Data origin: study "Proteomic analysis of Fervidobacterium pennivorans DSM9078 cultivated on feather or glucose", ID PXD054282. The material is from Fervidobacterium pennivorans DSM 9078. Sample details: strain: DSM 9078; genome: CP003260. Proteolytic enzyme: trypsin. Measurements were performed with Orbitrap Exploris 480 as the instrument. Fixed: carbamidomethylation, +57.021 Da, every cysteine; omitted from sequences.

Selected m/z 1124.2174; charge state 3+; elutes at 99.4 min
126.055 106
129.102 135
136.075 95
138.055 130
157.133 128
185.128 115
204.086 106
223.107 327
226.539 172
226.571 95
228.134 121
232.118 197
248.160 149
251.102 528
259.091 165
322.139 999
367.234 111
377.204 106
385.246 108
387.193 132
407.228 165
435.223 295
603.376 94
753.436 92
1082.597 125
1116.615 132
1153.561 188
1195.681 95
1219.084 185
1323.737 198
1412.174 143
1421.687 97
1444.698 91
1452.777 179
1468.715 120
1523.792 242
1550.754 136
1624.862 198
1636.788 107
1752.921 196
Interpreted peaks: {"y2 +TK": 248.160, "y3 +E": 377.204, "y5 +LL": 603.376, "y12": 1421.687, "y14 +NT": 1636.788, "y20²⁺": 1153.561, "y21²⁺ +M": 1219.084, "y25²⁺": 1412.174, "y26²⁺ +L": 1468.715, "b2 +SY": 251.102, "b3 +A": 322.139, "b4 +I": 435.223, "y1-H2O": 129.102, "a2": 223.107, "a4": 407.228, "internal AI-CO": 157.133, "internal AI": 185.128, "internal LN": 228.134, "internal EE": 259.091, "internal AILS": 385.246, "Y immonium": 136.075}
Top candidate: SYAILSDAIMGIQEELNTSNNEMKDLLETK - 90%
Modifications: none; Error: -0.5 ppm; Matched intensity: 62%; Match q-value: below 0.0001; From protein: S-layer protein (Ferpe_1923, H9UEM9); Location: 222-251; Specificity: one end was not made by the enzyme